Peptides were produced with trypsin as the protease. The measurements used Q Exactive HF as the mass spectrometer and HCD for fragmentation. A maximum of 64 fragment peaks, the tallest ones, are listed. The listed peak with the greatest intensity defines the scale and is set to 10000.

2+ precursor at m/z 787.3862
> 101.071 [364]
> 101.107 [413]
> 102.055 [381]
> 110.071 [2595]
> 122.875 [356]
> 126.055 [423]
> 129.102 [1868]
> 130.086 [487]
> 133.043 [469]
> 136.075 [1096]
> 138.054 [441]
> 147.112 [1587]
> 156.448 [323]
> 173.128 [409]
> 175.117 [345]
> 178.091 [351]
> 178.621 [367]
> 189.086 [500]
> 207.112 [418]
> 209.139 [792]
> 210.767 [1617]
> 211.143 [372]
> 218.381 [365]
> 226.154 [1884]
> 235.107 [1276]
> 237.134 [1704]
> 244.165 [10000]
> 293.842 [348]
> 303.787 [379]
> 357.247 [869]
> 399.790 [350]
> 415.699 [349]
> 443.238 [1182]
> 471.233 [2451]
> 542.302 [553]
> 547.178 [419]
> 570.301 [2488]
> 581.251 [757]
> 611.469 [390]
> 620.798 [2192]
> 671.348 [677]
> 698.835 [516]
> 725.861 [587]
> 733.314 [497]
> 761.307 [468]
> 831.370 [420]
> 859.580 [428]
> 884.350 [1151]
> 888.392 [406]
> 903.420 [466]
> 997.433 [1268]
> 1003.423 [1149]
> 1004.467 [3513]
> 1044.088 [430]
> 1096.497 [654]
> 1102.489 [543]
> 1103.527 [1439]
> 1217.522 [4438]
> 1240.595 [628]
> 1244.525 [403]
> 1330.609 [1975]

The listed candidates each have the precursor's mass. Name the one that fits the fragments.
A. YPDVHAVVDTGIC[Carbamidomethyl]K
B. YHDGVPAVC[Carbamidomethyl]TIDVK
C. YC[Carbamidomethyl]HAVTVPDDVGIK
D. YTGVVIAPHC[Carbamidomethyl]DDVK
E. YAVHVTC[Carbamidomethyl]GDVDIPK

Answer: E
Matching b and y ions: 1 for A, 1 for B, 2 for C, 1 for D and 18 for E.

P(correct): 0.99
Ion assignments:
101.107 → imm(K)
110.071 → imm(H)
129.102 → y1-H2O
130.086 → y1-NH3
133.043 → imm(C(cam))
136.075 → imm(Y)
147.112 → y1
207.112 → a2
209.139 → VH-CO internal
211.143 → IP internal
226.154 → y2-H2O
235.107 → b2
237.134 → VH internal
244.165 → y2
357.247 → y3
443.238 → a4
471.233 → b4
542.302 → a5
570.301 → b5
620.798 → y11++
671.348 → b6
831.370 → b7
888.392 → b8
903.420 → y8
1003.423 → b9
1004.467 → y9
1102.489 → b10
1103.527 → y10
1217.522 → b11
1240.595 → y11
1330.609 → b12